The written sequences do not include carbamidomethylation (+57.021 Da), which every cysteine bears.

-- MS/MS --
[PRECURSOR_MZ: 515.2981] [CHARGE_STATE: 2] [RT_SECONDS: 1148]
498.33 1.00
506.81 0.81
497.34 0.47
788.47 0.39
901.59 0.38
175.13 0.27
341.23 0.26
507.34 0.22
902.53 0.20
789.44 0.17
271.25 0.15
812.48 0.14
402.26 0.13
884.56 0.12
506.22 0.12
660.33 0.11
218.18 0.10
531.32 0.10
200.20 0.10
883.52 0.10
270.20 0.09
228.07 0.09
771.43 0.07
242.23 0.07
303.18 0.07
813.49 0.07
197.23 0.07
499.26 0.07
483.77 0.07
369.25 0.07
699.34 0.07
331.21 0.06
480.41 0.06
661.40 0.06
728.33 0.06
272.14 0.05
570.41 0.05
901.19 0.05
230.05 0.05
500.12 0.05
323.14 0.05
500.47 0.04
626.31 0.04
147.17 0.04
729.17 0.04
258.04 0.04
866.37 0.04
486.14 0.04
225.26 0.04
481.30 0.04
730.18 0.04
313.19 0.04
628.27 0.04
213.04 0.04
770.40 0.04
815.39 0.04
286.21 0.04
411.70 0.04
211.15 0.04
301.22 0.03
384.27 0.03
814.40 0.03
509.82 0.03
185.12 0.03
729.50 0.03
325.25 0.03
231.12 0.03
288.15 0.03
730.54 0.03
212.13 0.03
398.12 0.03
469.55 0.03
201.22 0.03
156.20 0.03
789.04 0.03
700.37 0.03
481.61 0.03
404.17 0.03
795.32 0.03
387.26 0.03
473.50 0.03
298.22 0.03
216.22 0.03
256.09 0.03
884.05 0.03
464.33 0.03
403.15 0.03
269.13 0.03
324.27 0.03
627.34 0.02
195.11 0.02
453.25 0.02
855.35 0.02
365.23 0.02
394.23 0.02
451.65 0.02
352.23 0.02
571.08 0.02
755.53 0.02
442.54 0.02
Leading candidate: KIQEEALAK
Match confidence: 99%
Close rivals: none found
Calculated monoisotopic mass: 1028.5866 Da
From protein: Uncharacterized protein (AB1Y20_008906, A0AB34K339)
Location: 142-150
Organism: Prymnesium parvum
Order not fixed by the main ion series: none
Peak identities:
mz,ion
147.17,y(1)
218.18,y(2)
402.26,y(4)
531.32,y(5)
660.33,y(6)
788.47,y(7)
901.59,y(8)
242.23,b(2)
628.27,b(5)
699.34,b(6)
812.48,b(7)
883.52,b(8)
200.20,y(2)-H2O
770.40,y(7)-H2O
771.43,y(7)-NH3
884.56,y(8)-NH3
225.26,b(2)-NH3
352.23,b(3)-H2O
506.22,parent-H2O++
403.15,y(4) 13C
661.40,y(6) 13C
700.37,b(6) 13C
813.49,b(7) 13C
902.53,y(8) 13C

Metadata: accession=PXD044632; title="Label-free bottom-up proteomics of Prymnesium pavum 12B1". The sample originates from Prymnesium parvum. Experimental condition: strain: 12B1; material: lyophilized cell pellet; extract: tryptic peptides (urea/SDS lysate). Enzyme: trypsin. Spectra were recorded on Orbitrap Fusion using CID fragmentation. MS2 resolution: low (0.5 m/z tolerance).